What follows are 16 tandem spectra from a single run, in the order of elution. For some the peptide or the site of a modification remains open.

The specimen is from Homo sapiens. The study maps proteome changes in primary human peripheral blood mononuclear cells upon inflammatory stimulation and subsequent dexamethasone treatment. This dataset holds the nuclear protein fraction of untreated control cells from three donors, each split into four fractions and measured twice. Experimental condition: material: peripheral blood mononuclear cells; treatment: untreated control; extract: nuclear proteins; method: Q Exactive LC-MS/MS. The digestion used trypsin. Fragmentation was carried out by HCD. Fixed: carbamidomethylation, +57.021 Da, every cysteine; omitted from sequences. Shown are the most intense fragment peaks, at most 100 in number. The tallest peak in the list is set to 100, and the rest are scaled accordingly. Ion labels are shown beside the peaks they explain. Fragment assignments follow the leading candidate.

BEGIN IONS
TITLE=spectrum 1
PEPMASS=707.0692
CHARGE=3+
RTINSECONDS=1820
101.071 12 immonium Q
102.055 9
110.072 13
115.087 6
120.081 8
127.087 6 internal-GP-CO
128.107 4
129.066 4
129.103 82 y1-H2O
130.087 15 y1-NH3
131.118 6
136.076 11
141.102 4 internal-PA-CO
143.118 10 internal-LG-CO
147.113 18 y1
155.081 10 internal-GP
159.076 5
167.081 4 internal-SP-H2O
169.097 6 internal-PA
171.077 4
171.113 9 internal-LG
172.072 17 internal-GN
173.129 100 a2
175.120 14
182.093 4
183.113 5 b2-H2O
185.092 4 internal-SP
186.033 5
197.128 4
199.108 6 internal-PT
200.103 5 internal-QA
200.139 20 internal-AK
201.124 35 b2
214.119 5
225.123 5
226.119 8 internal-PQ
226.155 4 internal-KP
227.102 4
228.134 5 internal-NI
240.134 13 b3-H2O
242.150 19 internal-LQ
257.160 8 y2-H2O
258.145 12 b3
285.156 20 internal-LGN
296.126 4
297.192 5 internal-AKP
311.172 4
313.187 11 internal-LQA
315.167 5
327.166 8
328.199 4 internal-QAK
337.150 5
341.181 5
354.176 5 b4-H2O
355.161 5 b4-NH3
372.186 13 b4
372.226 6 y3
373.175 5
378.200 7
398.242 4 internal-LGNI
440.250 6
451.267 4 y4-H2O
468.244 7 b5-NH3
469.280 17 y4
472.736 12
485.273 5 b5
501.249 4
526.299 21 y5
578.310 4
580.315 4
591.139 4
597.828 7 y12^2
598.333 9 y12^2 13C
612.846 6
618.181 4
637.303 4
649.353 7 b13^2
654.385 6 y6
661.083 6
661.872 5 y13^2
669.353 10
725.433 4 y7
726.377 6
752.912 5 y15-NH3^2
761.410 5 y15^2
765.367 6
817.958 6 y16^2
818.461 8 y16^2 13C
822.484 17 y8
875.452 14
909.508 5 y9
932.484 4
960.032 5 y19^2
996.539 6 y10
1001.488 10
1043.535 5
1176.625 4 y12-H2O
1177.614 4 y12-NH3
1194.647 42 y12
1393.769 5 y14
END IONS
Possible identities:
* SLGNILQAKPTSSPAKGPPQK (99%)

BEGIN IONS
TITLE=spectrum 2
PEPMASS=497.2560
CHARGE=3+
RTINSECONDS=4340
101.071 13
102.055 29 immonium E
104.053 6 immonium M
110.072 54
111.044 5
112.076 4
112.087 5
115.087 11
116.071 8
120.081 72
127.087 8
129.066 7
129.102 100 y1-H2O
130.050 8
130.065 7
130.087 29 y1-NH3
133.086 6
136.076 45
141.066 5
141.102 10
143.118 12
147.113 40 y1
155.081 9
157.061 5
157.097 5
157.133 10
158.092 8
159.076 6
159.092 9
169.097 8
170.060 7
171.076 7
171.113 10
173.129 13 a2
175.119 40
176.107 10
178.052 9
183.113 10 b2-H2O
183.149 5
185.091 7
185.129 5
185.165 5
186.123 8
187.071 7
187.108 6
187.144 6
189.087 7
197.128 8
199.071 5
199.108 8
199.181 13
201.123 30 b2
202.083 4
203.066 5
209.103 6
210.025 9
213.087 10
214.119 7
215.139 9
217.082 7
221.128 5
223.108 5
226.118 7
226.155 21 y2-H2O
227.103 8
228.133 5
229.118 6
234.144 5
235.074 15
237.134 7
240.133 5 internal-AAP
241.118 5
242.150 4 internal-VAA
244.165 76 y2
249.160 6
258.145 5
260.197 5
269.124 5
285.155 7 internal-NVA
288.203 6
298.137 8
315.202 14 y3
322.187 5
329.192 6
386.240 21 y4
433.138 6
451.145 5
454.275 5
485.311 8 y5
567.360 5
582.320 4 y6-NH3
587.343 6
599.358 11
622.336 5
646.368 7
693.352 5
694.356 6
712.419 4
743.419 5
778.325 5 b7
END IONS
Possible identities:
* ISM[Oxidation]SEVDLNVAAPK (99%)

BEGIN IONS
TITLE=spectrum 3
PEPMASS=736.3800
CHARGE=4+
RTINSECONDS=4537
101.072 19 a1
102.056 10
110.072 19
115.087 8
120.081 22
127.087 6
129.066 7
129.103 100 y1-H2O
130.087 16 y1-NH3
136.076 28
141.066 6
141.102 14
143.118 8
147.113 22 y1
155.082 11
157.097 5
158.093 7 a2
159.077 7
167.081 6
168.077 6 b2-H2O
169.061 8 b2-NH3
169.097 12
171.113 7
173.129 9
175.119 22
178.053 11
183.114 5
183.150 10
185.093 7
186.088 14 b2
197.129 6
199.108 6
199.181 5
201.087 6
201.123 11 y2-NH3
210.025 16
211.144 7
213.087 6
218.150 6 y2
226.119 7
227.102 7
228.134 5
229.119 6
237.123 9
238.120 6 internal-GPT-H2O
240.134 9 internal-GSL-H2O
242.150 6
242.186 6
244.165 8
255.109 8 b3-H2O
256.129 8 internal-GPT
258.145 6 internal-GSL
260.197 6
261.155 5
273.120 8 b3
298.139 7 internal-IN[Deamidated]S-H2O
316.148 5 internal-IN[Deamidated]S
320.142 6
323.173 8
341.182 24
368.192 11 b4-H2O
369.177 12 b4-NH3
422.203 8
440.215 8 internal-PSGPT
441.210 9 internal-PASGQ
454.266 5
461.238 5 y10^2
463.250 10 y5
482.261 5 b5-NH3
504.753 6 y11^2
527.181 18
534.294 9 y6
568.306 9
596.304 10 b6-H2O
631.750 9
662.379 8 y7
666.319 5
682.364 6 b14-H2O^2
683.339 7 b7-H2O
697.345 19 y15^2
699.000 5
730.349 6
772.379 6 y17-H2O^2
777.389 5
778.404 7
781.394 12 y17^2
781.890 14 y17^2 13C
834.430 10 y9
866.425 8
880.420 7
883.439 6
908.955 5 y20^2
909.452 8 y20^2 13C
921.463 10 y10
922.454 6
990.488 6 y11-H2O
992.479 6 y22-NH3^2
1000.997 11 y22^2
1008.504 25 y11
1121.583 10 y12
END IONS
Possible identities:
* QGSLIN[Deamidated]SLKPSGPTPASGQLSSGDKASGTAK (65%)
* QGSLINSLKPSGPTPASGQLSSGDKASGTAK as its M+1 isotope (30%)
A deamidated peptide is hard to tell from a heavier isotope of the unmodified one.

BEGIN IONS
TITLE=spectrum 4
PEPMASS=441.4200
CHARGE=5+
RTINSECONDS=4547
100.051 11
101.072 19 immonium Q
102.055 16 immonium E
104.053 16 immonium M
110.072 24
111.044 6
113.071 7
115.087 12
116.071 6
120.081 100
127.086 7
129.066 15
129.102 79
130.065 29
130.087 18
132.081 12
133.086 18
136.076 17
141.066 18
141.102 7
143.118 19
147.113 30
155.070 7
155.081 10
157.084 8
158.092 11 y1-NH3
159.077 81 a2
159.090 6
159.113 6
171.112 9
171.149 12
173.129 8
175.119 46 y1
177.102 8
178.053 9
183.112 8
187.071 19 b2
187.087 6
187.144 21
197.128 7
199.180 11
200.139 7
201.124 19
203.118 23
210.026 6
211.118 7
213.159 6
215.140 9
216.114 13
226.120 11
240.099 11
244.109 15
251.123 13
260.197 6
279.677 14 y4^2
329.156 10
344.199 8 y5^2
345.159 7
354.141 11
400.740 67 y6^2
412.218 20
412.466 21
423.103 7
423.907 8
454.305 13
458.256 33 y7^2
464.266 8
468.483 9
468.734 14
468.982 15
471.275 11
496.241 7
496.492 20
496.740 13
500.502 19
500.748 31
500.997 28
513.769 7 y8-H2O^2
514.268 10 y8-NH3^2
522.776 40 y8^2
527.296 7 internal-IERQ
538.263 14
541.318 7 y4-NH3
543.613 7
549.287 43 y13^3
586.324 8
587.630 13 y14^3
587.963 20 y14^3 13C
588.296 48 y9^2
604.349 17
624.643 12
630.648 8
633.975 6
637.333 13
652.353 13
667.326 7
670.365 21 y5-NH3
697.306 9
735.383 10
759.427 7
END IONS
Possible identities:
* DAQQDARDKMEDIERQVR (90%)

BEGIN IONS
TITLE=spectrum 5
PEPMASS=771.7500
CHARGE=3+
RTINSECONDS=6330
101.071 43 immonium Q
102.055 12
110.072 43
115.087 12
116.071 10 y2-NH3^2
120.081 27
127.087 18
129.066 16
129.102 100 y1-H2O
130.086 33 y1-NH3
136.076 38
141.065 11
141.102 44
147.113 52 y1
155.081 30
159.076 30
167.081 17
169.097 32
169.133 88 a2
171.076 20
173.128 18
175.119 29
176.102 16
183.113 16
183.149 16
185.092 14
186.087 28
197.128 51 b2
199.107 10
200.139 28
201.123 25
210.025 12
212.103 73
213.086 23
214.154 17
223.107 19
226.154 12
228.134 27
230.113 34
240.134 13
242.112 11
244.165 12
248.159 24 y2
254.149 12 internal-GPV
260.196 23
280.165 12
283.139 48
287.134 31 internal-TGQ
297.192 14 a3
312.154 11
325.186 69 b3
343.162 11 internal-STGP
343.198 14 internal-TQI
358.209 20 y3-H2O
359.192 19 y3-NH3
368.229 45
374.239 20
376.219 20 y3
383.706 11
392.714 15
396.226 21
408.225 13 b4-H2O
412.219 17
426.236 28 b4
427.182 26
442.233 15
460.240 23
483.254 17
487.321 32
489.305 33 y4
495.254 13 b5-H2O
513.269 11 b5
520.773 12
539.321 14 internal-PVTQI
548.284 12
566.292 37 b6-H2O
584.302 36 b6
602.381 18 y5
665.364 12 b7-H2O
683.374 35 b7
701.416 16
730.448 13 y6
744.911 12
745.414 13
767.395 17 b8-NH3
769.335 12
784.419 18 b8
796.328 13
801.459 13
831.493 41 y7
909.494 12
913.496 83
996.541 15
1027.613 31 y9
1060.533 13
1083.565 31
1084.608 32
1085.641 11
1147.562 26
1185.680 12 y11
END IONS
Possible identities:
* PVQTSAVTGQASTGPVTQIIQTK as its M+1 isotope (70%)
* PVQTSAVTGQ[Deamidated]ASTGPVTQIIQTK (20%)
A deamidated peptide is hard to tell from a heavier isotope of the unmodified one.

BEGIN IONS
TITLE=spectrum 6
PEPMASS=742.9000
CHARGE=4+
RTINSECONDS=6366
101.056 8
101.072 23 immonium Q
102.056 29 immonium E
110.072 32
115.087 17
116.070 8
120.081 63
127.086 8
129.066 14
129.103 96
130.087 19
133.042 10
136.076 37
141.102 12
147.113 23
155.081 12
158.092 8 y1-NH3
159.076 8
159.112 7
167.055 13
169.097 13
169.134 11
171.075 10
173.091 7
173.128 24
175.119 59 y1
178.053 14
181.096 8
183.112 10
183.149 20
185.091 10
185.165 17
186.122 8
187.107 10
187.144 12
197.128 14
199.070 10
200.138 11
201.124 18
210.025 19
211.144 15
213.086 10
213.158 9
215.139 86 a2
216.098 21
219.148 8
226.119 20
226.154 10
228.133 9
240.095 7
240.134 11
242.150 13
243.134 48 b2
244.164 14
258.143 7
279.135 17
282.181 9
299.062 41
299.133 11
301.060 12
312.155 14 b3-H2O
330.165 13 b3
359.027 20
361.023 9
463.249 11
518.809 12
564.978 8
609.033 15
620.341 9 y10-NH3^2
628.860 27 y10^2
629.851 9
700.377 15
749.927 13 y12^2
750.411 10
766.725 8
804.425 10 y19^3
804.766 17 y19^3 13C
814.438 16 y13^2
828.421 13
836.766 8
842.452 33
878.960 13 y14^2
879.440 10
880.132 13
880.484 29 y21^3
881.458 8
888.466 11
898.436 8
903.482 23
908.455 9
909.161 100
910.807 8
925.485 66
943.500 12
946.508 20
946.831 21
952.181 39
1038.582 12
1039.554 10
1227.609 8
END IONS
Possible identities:
* LESLN[Deamidated]IQREKEELEQREAELQKVR (40%)
* LESLNIQREKEELEQREAELQKVR as its M+1 isotope (25%)
* LESLNIQ[Deamidated]REKEELEQREAELQKVR (25%)

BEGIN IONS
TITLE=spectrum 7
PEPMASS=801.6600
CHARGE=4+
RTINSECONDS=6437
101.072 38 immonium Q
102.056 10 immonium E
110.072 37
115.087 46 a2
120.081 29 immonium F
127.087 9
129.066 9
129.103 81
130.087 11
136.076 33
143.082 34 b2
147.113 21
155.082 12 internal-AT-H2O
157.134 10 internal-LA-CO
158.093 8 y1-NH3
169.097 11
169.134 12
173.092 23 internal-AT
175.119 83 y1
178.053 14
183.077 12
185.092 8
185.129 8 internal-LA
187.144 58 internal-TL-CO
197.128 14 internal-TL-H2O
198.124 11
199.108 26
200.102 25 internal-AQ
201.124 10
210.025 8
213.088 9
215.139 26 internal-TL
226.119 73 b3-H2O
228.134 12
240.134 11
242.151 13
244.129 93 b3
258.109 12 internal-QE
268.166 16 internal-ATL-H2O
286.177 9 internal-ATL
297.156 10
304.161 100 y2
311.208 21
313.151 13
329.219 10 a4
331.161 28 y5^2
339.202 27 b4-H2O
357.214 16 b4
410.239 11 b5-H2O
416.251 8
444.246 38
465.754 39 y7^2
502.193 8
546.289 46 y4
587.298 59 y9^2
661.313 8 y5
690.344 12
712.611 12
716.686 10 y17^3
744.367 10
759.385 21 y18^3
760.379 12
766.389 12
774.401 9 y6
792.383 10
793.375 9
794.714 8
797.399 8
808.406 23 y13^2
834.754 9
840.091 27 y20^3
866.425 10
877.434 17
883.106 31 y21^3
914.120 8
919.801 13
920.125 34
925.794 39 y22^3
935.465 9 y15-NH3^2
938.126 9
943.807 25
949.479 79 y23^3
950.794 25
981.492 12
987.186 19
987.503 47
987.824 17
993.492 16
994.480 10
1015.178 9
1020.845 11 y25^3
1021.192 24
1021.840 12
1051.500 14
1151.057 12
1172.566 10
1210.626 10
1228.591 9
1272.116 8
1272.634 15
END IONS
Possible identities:
* AATLAQELEKFNRDQKADQDRLDLEER as its M+1 isotope (90%)

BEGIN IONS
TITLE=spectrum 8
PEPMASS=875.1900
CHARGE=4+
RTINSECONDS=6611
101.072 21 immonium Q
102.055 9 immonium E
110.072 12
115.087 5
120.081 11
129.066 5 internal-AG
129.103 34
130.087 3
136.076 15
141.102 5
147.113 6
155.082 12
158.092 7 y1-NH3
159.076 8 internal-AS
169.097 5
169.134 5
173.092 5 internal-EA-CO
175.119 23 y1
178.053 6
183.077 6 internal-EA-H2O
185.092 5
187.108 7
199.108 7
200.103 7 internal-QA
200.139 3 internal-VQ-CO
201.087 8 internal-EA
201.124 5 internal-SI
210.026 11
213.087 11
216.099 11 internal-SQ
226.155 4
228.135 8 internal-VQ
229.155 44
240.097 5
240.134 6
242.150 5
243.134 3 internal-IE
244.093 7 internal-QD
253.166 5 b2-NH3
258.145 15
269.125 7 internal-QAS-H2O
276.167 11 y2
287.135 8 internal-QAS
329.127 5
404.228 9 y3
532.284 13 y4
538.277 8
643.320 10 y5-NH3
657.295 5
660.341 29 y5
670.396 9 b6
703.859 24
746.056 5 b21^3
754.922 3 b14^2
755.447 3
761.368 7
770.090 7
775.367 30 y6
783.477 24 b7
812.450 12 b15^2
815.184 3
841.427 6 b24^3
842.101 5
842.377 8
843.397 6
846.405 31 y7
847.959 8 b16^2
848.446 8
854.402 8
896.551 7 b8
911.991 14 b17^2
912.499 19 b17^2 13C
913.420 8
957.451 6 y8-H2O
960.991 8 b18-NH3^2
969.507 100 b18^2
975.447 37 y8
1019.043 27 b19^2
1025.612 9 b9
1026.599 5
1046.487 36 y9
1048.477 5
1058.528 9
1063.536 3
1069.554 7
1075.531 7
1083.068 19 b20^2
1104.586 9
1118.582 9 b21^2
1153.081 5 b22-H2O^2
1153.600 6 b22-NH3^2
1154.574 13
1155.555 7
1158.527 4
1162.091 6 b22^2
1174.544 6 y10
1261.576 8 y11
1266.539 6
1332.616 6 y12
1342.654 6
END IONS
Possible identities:
* IRSIEALLEAGQARDAQDVQASQAEADQQQTR as its M+1 isotope (90%)

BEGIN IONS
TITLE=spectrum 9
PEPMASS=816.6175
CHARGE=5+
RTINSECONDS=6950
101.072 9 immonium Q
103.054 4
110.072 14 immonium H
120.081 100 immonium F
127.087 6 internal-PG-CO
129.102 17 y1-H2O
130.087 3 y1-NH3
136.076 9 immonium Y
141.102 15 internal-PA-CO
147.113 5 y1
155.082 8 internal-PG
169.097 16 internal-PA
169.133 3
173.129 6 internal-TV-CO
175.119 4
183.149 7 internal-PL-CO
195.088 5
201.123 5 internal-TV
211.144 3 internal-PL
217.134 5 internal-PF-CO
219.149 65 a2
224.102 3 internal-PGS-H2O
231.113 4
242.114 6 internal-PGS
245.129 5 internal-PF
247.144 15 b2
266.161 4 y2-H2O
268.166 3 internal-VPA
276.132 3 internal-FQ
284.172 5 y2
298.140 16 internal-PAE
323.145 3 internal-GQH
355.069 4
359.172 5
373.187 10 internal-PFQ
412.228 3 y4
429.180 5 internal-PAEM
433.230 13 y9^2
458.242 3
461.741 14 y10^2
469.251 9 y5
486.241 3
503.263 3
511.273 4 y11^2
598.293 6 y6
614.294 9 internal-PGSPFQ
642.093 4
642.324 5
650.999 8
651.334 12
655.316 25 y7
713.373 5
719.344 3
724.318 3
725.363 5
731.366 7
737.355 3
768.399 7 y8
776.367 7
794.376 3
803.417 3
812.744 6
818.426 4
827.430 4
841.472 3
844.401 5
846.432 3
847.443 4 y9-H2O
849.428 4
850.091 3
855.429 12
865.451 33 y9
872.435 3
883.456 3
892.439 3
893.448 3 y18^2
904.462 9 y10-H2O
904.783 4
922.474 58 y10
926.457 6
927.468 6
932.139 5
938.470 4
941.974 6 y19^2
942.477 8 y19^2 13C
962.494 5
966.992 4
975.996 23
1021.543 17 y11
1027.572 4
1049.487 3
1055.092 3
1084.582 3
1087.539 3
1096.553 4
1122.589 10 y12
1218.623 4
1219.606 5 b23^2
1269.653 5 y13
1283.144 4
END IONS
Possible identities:
* FVPAEMGTHTVSVKYKGQHVPGSPFQFTVGPLGEGGAHK (90%)

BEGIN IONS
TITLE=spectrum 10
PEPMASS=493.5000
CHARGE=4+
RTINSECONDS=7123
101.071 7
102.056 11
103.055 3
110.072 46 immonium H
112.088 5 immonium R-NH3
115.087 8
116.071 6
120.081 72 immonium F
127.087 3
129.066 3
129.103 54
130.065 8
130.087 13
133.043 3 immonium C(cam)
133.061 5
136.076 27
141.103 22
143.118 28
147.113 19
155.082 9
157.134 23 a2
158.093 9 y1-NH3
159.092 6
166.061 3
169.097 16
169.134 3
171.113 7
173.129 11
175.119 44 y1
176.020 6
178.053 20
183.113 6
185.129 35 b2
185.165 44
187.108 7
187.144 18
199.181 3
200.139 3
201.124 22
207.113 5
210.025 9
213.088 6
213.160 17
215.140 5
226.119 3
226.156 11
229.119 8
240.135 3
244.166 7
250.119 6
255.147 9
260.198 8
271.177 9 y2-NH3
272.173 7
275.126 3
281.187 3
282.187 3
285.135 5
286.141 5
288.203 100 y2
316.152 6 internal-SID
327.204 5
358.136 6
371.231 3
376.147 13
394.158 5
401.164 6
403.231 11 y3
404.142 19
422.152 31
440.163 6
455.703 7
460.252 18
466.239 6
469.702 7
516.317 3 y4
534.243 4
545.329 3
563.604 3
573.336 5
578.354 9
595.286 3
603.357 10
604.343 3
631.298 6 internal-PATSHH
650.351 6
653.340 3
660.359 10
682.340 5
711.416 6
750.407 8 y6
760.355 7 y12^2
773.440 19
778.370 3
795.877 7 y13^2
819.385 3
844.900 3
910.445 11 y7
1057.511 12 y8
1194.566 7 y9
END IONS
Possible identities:
* IAVPATSHHFCFSIDLR (90%)

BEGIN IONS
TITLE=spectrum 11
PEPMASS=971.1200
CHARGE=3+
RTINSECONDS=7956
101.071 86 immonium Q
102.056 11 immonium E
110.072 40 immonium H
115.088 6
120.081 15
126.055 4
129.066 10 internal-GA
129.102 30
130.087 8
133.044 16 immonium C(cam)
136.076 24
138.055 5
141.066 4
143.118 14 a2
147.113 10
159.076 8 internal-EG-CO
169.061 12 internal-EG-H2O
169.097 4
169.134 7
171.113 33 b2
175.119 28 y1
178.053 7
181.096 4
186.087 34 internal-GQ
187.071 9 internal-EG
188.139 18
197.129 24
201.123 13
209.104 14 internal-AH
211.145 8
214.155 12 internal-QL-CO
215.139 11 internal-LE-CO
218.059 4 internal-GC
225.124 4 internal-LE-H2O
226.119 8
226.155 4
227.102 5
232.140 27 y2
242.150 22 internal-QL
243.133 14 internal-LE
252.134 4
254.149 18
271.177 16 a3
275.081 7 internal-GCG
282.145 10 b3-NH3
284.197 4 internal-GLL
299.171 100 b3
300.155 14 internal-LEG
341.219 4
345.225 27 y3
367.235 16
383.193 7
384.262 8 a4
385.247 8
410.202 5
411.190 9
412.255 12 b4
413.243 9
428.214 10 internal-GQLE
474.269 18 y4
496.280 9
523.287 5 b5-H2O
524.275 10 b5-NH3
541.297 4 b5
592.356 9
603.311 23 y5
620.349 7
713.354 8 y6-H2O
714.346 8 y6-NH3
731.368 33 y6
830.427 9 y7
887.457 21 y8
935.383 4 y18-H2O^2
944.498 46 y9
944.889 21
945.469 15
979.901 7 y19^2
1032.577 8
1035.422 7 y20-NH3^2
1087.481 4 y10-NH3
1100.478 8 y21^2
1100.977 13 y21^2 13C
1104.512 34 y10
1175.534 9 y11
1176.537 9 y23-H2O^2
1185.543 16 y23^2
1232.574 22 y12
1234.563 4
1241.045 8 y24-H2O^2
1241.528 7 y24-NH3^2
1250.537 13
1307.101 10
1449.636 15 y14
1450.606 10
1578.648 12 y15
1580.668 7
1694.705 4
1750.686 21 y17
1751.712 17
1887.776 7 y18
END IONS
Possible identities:
* LGQLEGLLQAHGDEGCGACGGVQEELGR as its M+1 isotope (85%)

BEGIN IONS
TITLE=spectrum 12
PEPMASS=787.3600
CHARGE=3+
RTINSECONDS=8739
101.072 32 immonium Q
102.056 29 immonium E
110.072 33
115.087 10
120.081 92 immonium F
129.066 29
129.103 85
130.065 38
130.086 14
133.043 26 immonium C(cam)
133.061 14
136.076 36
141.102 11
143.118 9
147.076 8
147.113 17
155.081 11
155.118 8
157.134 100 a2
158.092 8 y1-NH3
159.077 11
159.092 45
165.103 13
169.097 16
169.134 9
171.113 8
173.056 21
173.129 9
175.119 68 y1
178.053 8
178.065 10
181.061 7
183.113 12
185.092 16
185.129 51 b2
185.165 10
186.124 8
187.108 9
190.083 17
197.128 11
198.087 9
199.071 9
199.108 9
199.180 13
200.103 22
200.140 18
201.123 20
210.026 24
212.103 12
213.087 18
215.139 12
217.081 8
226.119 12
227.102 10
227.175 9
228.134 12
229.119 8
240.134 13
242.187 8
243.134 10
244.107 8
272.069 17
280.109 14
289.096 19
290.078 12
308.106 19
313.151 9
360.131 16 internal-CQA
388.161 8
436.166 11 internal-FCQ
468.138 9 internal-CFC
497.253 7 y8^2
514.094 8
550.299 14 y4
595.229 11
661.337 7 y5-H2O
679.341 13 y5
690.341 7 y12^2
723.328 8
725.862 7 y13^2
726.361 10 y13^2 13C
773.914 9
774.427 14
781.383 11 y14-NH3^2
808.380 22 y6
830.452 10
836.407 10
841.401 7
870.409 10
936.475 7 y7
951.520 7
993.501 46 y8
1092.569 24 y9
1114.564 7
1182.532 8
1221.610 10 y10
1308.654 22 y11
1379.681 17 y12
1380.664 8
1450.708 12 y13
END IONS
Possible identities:
* ALECFCQAASEVGKEEFLDR as its M+1 isotope (75%)
* ALECFCQ[Deamidated]AASEVGKEEFLDR (15%)
A deamidated peptide is hard to tell from a heavier isotope of the unmodified one.

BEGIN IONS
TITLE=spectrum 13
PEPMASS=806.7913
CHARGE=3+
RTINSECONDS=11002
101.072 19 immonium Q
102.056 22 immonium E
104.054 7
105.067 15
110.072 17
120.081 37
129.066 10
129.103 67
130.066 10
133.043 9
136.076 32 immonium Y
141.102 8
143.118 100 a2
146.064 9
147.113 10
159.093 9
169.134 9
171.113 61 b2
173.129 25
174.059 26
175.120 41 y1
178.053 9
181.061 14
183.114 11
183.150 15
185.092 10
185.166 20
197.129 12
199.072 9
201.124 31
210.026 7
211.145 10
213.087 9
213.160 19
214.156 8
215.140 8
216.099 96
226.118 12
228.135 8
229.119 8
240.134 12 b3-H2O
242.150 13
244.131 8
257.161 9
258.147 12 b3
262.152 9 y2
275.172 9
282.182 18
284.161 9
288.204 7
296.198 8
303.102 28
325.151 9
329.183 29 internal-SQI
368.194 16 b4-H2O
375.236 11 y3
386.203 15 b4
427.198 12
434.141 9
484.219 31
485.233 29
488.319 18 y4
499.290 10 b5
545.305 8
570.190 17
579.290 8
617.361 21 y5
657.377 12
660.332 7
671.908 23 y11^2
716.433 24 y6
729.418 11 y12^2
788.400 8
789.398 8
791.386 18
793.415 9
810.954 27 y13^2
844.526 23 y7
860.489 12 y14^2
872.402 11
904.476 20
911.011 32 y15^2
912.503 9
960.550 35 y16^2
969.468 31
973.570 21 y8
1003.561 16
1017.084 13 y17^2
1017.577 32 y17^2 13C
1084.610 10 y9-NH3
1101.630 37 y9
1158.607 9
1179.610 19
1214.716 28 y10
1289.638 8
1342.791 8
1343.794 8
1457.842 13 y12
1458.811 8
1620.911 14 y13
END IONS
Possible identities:
* AVSQIVTVYDKLQEKVELLSR (99%)

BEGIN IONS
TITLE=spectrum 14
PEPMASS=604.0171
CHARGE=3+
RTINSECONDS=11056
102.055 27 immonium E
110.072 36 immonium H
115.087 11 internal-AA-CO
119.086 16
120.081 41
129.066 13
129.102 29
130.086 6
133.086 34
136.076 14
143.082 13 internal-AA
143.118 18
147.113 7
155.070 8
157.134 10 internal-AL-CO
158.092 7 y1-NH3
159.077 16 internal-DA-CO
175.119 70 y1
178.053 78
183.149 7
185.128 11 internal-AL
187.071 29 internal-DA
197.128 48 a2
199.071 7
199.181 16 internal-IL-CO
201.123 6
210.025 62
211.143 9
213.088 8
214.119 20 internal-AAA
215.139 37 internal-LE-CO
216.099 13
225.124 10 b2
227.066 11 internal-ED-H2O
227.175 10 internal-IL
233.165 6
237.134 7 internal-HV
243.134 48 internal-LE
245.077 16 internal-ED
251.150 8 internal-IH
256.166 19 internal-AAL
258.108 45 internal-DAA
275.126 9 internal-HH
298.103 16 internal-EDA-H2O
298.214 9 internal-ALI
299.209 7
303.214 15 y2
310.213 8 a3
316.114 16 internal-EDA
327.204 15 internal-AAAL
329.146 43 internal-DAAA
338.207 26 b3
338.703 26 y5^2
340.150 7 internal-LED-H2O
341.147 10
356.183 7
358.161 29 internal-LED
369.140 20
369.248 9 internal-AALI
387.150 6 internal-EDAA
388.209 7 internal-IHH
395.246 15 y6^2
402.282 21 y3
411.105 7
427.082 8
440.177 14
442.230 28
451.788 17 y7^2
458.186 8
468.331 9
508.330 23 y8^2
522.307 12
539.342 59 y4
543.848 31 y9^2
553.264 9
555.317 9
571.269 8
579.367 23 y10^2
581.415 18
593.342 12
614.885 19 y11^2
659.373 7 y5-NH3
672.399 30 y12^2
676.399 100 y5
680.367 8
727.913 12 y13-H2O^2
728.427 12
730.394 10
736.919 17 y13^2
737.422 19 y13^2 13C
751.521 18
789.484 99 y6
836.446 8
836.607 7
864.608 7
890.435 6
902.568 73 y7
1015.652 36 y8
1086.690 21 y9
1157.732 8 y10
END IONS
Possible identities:
* [Gln->pyro-Glu]-QILEDAAALIIHHVKR (99%)

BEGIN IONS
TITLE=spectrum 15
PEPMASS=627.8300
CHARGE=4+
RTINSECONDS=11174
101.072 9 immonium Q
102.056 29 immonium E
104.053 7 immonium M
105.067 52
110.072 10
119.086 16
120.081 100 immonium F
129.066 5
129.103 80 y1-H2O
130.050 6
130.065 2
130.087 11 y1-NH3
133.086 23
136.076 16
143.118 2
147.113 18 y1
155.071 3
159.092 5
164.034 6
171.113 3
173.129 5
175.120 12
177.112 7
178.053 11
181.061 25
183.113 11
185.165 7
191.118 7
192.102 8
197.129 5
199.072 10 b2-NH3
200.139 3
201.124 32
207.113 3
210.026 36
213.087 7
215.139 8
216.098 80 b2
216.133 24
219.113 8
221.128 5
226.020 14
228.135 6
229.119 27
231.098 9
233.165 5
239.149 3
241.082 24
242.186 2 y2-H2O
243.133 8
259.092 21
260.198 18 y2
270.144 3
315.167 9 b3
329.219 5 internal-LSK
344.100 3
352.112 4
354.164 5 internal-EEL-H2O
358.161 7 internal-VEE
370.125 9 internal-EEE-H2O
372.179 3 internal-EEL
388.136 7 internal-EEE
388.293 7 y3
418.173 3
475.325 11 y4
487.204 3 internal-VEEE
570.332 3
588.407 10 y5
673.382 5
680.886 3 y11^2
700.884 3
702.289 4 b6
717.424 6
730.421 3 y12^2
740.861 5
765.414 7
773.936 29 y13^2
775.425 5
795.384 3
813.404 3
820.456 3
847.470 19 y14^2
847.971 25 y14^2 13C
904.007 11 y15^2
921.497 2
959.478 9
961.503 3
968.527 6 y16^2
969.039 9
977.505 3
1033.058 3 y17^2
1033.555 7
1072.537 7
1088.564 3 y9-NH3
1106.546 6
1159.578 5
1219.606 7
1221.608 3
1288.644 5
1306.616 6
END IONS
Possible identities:
* SQVEEELFSVRVQMEELSKLK (99%)

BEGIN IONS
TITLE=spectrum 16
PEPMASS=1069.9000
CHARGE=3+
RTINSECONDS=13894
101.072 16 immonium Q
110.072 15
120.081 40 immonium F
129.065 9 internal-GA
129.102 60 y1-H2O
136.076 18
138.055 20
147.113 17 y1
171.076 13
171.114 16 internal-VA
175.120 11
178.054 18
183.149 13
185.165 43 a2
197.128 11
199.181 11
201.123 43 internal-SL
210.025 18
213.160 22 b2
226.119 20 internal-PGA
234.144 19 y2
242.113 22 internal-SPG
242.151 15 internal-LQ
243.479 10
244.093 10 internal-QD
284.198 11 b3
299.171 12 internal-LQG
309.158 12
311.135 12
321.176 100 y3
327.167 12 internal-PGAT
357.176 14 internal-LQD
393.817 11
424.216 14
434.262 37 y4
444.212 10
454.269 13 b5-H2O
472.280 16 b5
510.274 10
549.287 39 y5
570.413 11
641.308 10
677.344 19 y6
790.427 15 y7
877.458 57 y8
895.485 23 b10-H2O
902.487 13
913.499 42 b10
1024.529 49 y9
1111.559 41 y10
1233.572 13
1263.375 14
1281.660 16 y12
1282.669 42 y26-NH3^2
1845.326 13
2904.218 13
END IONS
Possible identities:
* LVATSPGSSLPGATSASSLLQGLSFSLQDISSK as its M+1 isotope (90%)